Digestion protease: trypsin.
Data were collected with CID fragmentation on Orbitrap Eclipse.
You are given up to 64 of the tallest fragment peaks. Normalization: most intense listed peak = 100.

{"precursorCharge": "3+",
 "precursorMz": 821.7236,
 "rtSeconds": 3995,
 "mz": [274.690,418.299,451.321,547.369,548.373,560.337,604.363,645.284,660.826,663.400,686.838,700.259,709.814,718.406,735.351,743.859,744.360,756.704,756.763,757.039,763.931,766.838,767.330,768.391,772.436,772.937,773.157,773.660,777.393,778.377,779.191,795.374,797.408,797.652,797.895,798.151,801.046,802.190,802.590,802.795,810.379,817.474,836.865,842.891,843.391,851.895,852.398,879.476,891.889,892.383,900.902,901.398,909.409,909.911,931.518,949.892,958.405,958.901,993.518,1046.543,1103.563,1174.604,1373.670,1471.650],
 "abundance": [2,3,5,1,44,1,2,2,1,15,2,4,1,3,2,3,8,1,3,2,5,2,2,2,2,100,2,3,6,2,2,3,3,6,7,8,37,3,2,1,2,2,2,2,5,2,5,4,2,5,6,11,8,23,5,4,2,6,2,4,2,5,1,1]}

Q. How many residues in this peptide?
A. A total of 17 residues.

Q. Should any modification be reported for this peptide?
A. Yes, the peptide is modified: a TMTpro tag on the N-terminus, phosphorylation on S10 and a TMTpro tag on K17.

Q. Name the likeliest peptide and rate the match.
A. (+304.21)-LGENVNDGAS(+79.97)ENSEDPK(+304.21) (very high, 99%)

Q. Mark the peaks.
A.
274.690 y2++
418.299 b1+
451.321 y1+
548.373 y2+
604.363 b3+
645.284 y8++
663.400 y3+
718.406 b4+
817.474 b5+
879.476 y5+
931.518 b6+
993.518 y6+
1046.543 b7+
1103.563 b8+
1174.604 b9+